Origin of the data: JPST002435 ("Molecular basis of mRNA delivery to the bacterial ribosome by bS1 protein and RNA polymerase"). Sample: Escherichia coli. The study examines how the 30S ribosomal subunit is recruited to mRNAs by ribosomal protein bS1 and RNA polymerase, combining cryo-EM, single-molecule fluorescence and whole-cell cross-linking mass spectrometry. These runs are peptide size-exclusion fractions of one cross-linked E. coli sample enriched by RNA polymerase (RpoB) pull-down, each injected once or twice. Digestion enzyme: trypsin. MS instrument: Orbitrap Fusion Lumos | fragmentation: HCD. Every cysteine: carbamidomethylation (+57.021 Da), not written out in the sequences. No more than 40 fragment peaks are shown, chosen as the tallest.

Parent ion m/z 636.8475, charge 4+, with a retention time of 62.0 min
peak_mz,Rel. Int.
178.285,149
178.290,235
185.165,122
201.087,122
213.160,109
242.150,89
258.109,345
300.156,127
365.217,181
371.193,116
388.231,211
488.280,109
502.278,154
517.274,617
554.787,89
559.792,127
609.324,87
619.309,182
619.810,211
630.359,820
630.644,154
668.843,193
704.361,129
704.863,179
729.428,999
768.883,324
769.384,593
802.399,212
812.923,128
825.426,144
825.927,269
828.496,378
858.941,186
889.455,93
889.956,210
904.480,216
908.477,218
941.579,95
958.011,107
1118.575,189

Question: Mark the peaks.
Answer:
388.231 → y3 +NVR
517.274 → y4 +E
630.359 → y5 +L
729.428 → y6 +V
365.217 → y6++
828.496 → y7 +V
941.579 → y8 +L
213.160 → b2 +LV
904.480 → b8
502.278 → b9++ +V
1118.575 → b10 +D
559.792 → b10++
609.324 → b11++ +V
802.399 → b15++
858.941 → b16++ +L
908.477 → b17++ +V
958.011 → b18++ +V
185.165 → a2
201.087 → int AE
258.109 → int AEG
300.156 → int VAE
371.193 → int GVDV

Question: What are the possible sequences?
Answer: {"LVKDYLDGVDVAEGELVVLENVR": 0.99}

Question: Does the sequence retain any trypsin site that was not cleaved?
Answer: It contains 1, located after K3.